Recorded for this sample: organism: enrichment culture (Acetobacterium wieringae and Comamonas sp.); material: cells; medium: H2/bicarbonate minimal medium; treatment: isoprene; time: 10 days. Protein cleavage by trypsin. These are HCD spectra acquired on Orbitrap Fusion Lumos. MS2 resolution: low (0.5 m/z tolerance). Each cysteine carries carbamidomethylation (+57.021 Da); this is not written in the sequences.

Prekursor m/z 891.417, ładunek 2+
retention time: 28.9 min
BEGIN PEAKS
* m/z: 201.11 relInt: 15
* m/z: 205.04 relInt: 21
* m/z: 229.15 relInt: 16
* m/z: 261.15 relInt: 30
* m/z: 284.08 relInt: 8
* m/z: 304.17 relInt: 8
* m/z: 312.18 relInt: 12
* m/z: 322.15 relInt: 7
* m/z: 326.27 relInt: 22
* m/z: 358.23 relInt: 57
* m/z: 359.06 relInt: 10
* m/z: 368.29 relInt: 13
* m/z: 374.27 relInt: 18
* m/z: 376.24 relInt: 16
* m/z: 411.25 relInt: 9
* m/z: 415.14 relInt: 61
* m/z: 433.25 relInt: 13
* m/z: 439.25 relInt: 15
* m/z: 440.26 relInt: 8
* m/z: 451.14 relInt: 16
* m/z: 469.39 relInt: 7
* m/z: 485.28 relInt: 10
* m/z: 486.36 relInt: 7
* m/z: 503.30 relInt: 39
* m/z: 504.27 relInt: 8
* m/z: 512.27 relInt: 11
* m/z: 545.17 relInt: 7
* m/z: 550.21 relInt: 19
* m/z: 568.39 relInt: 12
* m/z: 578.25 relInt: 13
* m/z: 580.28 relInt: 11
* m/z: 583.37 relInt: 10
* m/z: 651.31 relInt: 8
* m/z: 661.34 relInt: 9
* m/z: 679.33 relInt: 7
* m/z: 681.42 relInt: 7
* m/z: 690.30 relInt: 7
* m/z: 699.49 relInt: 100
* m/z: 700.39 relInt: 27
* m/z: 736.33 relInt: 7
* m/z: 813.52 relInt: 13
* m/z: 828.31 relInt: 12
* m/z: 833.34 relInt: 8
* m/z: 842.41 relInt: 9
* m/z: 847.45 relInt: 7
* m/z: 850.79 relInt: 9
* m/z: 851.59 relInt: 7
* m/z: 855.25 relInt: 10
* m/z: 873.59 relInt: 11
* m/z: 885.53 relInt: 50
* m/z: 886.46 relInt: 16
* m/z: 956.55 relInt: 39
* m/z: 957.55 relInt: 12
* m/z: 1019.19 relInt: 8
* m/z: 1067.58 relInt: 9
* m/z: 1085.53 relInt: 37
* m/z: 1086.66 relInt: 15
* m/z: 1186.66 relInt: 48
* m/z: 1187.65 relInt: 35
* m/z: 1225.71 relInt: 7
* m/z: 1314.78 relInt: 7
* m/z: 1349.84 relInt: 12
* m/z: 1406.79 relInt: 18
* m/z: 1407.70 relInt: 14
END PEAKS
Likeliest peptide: EVM[Oxidation]GYTEAGEPVEINK
How sure: 0.99
Modified residues: oxidation on M3 | Chemical formula: C76H120N18O29S | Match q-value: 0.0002 | Neutral mass: 1780.819 Da
Annotation:
BEGIN PEAKS
* m/z: 201.11 relInt: 15 assignment: a2
* m/z: 205.04 relInt: 21 assignment: ?
* m/z: 229.15 relInt: 16 assignment: b2
* m/z: 261.15 relInt: 30 assignment: y2
* m/z: 284.08 relInt: 8 assignment: ?
* m/z: 304.17 relInt: 8 assignment: ?
* m/z: 312.18 relInt: 12 assignment: ?
* m/z: 322.15 relInt: 7 assignment: ?
* m/z: 326.27 relInt: 22 assignment: ?
* m/z: 358.23 relInt: 57 assignment: b3-18
* m/z: 359.06 relInt: 10 assignment: b3-18 M+1
* m/z: 368.29 relInt: 13 assignment: ?
* m/z: 374.27 relInt: 18 assignment: y3
* m/z: 376.24 relInt: 16 assignment: b3
* m/z: 411.25 relInt: 9 assignment: ?
* m/z: 415.14 relInt: 61 assignment: b4-18
* m/z: 433.25 relInt: 13 assignment: b4
* m/z: 439.25 relInt: 15 assignment: ?
* m/z: 440.26 relInt: 8 assignment: ?
* m/z: 451.14 relInt: 16 assignment: ?
* m/z: 469.39 relInt: 7 assignment: ?
* m/z: 485.28 relInt: 10 assignment: y4-18
* m/z: 486.36 relInt: 7 assignment: ?
* m/z: 503.30 relInt: 39 assignment: y4
* m/z: 504.27 relInt: 8 assignment: y4 M+1
* m/z: 512.27 relInt: 11 assignment: ?
* m/z: 545.17 relInt: 7 assignment: ?
* m/z: 550.21 relInt: 19 assignment: ?
* m/z: 568.39 relInt: 12 assignment: ?
* m/z: 578.25 relInt: 13 assignment: b5-18
* m/z: 580.28 relInt: 11 assignment: ?
* m/z: 583.37 relInt: 10 assignment: ?
* m/z: 651.31 relInt: 8 assignment: ?
* m/z: 661.34 relInt: 9 assignment: ?
* m/z: 679.33 relInt: 7 assignment: b6-18
* m/z: 681.42 relInt: 7 assignment: y6-18
* m/z: 690.30 relInt: 7 assignment: ?
* m/z: 699.49 relInt: 100 assignment: y6
* m/z: 700.39 relInt: 27 assignment: y6 M+1
* m/z: 736.33 relInt: 7 assignment: ?
* m/z: 813.52 relInt: 13 assignment: ?
* m/z: 828.31 relInt: 12 assignment: ?
* m/z: 833.34 relInt: 8 assignment: ?
* m/z: 842.41 relInt: 9 assignment: ?
* m/z: 847.45 relInt: 7 assignment: ?
* m/z: 850.79 relInt: 9 assignment: ?
* m/z: 851.59 relInt: 7 assignment: ?
* m/z: 855.25 relInt: 10 assignment: ?
* m/z: 873.59 relInt: 11 assignment: ?
* m/z: 885.53 relInt: 50 assignment: y8
* m/z: 886.46 relInt: 16 assignment: y8 M+1
* m/z: 956.55 relInt: 39 assignment: y9
* m/z: 957.55 relInt: 12 assignment: y9 M+1
* m/z: 1019.19 relInt: 8 assignment: ?
* m/z: 1067.58 relInt: 9 assignment: y10-18
* m/z: 1085.53 relInt: 37 assignment: y10
* m/z: 1086.66 relInt: 15 assignment: y10 M+1
* m/z: 1186.66 relInt: 48 assignment: y11
* m/z: 1187.65 relInt: 35 assignment: y11 M+1
* m/z: 1225.71 relInt: 7 assignment: ?
* m/z: 1314.78 relInt: 7 assignment: ?
* m/z: 1349.84 relInt: 12 assignment: y12
* m/z: 1406.79 relInt: 18 assignment: y13
* m/z: 1407.70 relInt: 14 assignment: y13 M+1
END PEAKS